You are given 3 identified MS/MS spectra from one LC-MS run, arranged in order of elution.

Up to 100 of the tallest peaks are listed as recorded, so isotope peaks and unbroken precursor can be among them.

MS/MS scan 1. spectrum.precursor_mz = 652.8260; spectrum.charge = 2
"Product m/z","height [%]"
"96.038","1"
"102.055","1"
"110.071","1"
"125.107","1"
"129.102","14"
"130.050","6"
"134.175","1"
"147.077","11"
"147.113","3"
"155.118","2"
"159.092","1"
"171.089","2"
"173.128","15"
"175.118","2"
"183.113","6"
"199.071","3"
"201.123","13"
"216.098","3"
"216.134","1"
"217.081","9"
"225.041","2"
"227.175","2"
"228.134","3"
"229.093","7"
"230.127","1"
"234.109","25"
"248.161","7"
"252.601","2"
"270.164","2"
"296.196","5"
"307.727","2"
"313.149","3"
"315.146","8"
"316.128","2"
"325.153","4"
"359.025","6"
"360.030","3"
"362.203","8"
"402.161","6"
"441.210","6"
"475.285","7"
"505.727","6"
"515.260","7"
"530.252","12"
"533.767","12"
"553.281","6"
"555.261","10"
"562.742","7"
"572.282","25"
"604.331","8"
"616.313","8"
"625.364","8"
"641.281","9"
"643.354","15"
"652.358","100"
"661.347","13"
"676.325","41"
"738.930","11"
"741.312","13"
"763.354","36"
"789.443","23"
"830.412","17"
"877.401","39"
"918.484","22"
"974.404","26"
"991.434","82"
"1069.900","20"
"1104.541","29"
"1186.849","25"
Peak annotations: y6+ 676.325, y8+ 877.401, y7+ 763.354, y2+ 234.109, a2+ 173.128, b2+ 201.123, y1+ 147.077, y2-NH3+ 217.081, internal-NN 229.093, y4-H2O+ 402.161, y1-NH3+ 130.050, b2-H2O+ 183.113, b3-H2O+ 296.196, internal-IN 228.134, y2-H2O+ 216.098, internal-SK 216.134, Imm-E 102.055
Possible sequences: {"LSINNSKQGESQ": "99%"}
Share of listed intensity explained: 27%; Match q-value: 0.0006; From protein: Titin (Ttn, A2ASS6); Cleavage: one end was not made by the enzyme

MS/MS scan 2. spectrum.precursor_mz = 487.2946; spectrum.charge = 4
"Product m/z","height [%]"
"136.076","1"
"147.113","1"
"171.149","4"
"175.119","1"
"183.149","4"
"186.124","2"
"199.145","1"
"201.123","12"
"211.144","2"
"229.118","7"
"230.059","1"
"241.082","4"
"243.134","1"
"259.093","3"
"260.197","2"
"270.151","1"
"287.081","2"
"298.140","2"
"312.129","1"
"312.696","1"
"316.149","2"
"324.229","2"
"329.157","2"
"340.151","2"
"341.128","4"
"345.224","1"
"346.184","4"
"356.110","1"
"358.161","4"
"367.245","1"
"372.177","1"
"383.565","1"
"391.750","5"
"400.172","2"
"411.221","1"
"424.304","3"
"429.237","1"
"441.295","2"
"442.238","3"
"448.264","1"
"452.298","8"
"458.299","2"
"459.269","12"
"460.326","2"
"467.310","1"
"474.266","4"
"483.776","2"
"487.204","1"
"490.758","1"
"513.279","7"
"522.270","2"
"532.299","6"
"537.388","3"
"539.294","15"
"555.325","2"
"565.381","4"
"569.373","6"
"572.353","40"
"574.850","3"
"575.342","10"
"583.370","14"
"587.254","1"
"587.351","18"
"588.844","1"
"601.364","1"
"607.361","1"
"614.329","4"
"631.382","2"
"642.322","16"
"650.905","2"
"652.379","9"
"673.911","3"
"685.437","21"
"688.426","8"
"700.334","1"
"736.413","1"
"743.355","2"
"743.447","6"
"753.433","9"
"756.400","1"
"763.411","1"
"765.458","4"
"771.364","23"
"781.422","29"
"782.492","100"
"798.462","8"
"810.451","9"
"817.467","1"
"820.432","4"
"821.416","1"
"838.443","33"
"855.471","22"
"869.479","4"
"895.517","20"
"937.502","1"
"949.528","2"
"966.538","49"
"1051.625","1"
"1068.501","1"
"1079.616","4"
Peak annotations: y7+ 782.492, y5+ 572.353, y6+ 685.437, internal-PIRGD 539.294, y4+ 459.269, internal-PIRGDL 652.379, y7++ 391.750, y7-NH3+ 765.458, a2+ 171.149, y3+ 346.184, b5+ 565.381, y10-NH3+ 1079.616, internal-DLE 358.161, a5+ 537.388, y4-NH3+ 442.238, y3-NH3+ 329.157, internal-PIL 324.229, internal-DLE-H2O 340.151, y5-NH3+ 555.325, b2+ 199.145, y15-NH3++ 817.467, y1+ 175.119, internal-PIR 367.245
Possible sequences: {"VVPIRGDLEGKPILLNGR": "90%"}
Share of listed intensity explained: 37%; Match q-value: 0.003; From protein: Tenascin-N (Tnn, Q80Z71); Cleavage: one end was not made by the enzyme

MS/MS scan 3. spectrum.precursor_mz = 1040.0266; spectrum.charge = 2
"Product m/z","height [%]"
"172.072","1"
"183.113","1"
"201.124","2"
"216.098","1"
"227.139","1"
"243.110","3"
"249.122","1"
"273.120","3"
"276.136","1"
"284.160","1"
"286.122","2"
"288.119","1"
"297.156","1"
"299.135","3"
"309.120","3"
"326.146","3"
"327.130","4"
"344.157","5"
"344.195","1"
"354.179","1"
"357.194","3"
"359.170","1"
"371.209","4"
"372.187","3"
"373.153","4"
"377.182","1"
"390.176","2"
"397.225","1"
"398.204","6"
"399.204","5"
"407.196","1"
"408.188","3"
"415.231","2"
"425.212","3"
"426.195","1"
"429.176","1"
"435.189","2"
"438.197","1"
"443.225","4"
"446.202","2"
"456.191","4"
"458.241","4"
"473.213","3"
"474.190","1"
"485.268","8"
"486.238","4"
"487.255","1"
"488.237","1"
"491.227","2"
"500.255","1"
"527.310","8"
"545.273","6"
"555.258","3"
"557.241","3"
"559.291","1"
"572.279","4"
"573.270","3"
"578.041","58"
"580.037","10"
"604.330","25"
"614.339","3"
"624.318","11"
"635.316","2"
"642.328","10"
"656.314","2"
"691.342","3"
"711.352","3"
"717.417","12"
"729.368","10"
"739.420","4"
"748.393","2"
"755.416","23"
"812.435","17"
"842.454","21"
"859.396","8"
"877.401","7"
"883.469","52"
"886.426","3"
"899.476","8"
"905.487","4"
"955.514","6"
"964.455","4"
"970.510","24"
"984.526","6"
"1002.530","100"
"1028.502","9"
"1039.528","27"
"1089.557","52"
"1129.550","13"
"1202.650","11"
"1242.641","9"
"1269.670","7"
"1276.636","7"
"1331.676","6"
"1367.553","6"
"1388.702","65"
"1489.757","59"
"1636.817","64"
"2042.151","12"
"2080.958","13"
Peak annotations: y10+ 1002.530, y14+ 1388.702, y16+ 1636.817, y15+ 1489.757, y11+ 1089.557, y6+ 604.330, y7+ 717.417, y12+ 1202.650, internal-PGMIKD 642.328, b9-H2O+ 859.396, b9+ 877.401, y13+ 1331.676, y10-H2O+ 984.526, internal-TNGA 344.157, internal-PGMI 399.204, b5+ 443.225, b6-H2O+ 572.279, internal-SPGM 373.153, y9+ 905.487, internal-TNG 273.120, b5-H2O+ 425.212, b4+ 372.187, b7+ 691.342, internal-NGA 243.110, b6-NH3+ 573.270, internal-PGM 286.122, internal-FTGE 435.189, internal-NGAF 390.176, b2+ 201.124, a5+ 415.231, internal-GAFT 377.182, internal-GAF 276.136, b5-NH3+ 426.195, b3-H2O+ 297.156, internal-NG 172.072, a4+ 344.195, internal-TGE 288.119, internal-FT 249.122, b2-H2O+ 183.113, b4-H2O+ 354.179, internal-TN 216.098
Possible sequences: {"VTNGAFTGEISPGMIKDLGAT": "99%"}
Share of listed intensity explained: 52%; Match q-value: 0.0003; From protein: Triosephosphate isomerase (Tpi1, P17751); Cleavage: one end was not made by the enzyme

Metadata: The sample was obtained from Mus musculus. This study follows the proteome of the mouse mandible (dentary) through post-mortem time to see which cellular pathways persist or change after death. Dentaries from adult male mice kept at 21 °C after death were collected at 1, 3, 6, 24, 96, 168 and 720 h post-mortem, with three or four dentaries per time point, and compared by label-free spectral counting. Dentaries cleaned, crushed, HCl-demineralised; pellet resuspended in ammonium bicarbonate/DTT/urea, trypsin digested; nano-LC C18 120 min gradient on Q Exactive, DDA top-10, label-free spectral counting. Sample details: strain: CBB6F1; material: mandible (dentary); genotype: wild type; treatment: post-mortem at 21 °C; time: 24 h post-mortem. Cleaved with trypsin. MS/MS acquired on Q Exactive.